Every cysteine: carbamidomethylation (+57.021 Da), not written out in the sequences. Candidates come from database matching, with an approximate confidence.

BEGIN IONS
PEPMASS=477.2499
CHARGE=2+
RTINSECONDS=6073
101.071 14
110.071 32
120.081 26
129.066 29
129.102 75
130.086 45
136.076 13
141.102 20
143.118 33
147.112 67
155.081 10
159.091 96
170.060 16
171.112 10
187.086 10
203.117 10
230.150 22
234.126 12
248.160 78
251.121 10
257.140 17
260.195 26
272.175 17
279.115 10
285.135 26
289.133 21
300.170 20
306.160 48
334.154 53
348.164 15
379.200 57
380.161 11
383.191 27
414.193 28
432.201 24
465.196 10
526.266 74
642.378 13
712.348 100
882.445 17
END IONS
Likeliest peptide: AGLWFMTK
Confidence in the match: 99%
Precursor error: +1.2 ppm
Bond coverage: 7 of 7
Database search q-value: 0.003
Order not fixed by the main ion series: none
Assignments: y1 (147.112) | y2 (248.160) | y3 (379.200) | y4 (526.266) | y5 (712.348) | y7 (882.445) | b2 (129.066) | y1-H2O (129.102) | y1-NH3 (130.086) | y2-H2O (230.150) | y5-NH3(2+) (348.164) | a2 (101.071) | GL-CO internal (143.118) | GL internal (171.112) | FM-CO internal (251.121) | LW-CO internal (272.175) | FM internal (279.115) | LW internal (300.170) | WF-CO internal (306.160) | WF internal (334.154) | FMT internal (380.161) | WFM internal (465.196) | immonium F (120.081) | immonium W (159.091)

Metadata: The sample under study is from Saccharomycopsis capsularis. The study asks whether the conserved tRNA-Leu(CAG) gene in Saccharomycopsis yeasts, which translate CUG as serine, contributes to leucine translation at CUG codons. This dataset covers proteomics of an S. capsularis strain with the single tRNA-Leu(CAG) gene deleted, grown vegetatively, to check the amino acid identity at CUG sites. Experimental condition: strain: NRRL Y-17639; genotype: tRNA-Leu(CAG) deletion; material: cells; medium: YPD agar; time: 3 days vegetative growth. The proteins were cleaved with trypsin. Note that the data were acquired on Q Exactive with HCD fragmentation.